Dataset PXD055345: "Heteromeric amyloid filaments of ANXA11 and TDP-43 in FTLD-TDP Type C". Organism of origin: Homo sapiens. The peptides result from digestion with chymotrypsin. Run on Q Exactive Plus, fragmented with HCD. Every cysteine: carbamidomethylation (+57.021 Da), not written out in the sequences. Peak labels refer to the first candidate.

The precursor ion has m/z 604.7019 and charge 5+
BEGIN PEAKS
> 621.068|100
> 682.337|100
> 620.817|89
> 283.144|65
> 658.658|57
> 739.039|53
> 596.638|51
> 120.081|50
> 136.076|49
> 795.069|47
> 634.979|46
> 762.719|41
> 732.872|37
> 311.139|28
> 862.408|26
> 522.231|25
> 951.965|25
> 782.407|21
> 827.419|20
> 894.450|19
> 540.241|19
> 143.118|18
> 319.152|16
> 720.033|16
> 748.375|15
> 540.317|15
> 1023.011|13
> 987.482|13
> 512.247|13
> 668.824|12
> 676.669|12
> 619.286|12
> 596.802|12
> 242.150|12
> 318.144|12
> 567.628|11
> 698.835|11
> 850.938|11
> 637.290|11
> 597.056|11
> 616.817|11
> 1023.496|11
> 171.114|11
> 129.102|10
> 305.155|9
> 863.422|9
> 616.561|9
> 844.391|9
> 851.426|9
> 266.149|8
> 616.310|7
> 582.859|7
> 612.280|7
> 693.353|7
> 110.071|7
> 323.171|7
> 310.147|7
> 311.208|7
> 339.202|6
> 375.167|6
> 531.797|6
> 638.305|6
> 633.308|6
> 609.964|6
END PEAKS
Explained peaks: 682.337 y18+++ | 283.144 a2 | 658.658 y17+++ | 739.039 y20+++ | 596.638 y15+++ | 120.081 imm(F) | 136.076 imm(Y) | 795.069 y22+++ | 634.979 y16+++ | 762.719 y21+++ | 732.872 y12++ | 311.139 b2 | 862.408 b9 | 522.231 b5-H2O | 951.965 y16++ | 782.407 y13++ | 827.419 y23+++ | 894.450 y15++ | 540.241 b5 | 143.118 int(GL-CO) | 720.033 y19+++ | 1023.011 y18++ | 987.482 y17++ | 512.247 a5 | 668.824 y11++ | 619.286 b6-H2O | 242.150 int(AGL) | 567.628 y14+++ | 850.938 y14++ | 171.114 int(GL) | 844.391 b9-H2O | 266.149 int(PPA) | 612.280 y10++ | 110.071 imm(H) | 323.171 int(PPAG) | 339.202 int(PAGL)
Proposed sequence: FYAGTPPAGLAADSHVKICQRAEGAERF (prob. 99%)
Modifications: only the fixed ones; Precursor error: -1.3 ppm; Bonds covered: 15 of 27; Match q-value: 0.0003; From protein: Endonuclease domain-containing 1 protein (ENDOD1, O94919); Position in protein: 38-65; Stretches of unproven order: F1-Y2, A3-T5, C19-F28